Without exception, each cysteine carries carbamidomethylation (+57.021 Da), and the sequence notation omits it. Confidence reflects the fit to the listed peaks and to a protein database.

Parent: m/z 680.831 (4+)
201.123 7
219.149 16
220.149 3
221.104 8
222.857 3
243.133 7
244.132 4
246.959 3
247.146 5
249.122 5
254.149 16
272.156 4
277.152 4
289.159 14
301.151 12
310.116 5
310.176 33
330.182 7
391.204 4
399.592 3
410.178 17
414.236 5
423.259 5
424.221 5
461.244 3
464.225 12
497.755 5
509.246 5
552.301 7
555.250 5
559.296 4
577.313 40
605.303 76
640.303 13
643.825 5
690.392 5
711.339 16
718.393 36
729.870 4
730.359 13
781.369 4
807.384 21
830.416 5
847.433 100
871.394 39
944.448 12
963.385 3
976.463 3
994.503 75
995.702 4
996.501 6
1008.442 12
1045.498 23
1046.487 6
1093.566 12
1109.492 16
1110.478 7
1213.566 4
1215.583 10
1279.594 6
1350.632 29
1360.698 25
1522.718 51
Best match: unknown
Measured neutral mass: 2719.295 Da

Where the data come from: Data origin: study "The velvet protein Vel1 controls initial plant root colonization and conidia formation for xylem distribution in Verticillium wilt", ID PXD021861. Origin (species): Verticillium dahliae JR2. Peptides were produced with trypsin as the protease. The mass spectrometer used for acquisition was Q Exactive HF. The peak lists were processed by MaxQuant, which moves fragments of known charge to their 1+ m/z.